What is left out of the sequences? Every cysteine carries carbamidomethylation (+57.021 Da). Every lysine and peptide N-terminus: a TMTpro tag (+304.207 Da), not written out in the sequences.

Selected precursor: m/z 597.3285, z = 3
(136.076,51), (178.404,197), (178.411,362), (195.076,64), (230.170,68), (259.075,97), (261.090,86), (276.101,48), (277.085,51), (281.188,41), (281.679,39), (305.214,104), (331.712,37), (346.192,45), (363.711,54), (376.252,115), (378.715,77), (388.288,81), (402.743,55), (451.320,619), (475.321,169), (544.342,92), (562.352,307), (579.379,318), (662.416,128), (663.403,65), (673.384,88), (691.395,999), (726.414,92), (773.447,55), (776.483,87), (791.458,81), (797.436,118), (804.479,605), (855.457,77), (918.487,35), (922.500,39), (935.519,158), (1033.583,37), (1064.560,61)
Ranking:
1. AVSEIMEM[Oxidation]QK, 99%
PTMs: oxidation on M8; Elemental formula: C64[13C]14H134N14[15N]4O24S2; Calculated monoisotopic mass: 1788.9611 Da; Precursor error: +1.4 ppm; Bonds covered: 9 of 9; Protein: Isoform 4 of Inhibitor of nuclear factor kappa-B kinase-interacting protein (IKBIP, Q70UQ0-4); Location: 314-323; Organism: Homo sapiens; Neutral mass: 1788.964 Da
Annotated peaks: 259.075 = int EM[Oxidation]-H2O, 261.090 = int ME, 276.101 = int M[Oxidation]Q, 277.085 = int EM[Oxidation], 281.679 = y2-NH3²⁺, 305.214 = tag ion, 331.712 = y3-CH4SO²⁺, 363.711 = y3²⁺, 376.252 = b1, 451.320 = y1, 475.321 = b2, 544.342 = b3-H2O, 562.352 = b3, 579.379 = y2, 662.416 = y3-CH4SO, 663.403 = a4, 673.384 = b4-H2O, 691.395 = b4, 726.414 = y3, 776.483 = a5, 791.458 = y4-CH4SO, 804.479 = b5, 855.457 = y4, 922.500 = y5-CH4SO, 935.519 = b6, 1064.560 = b7

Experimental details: In terms of species, the sample is from Homo sapiens. Sample details: strain: HCT116; material: cell lysate; extract: soluble fraction after 48-58 °C heat gradient; multiplexed treatments: water control, O-acetyl-ADP-ribose, ADP-ribose, nicotinamide, NAD, AMP (1 mM each). Digestion of the proteins employed trypsin. Fragmentation: HCD; instrument: Orbitrap Fusion Lumos.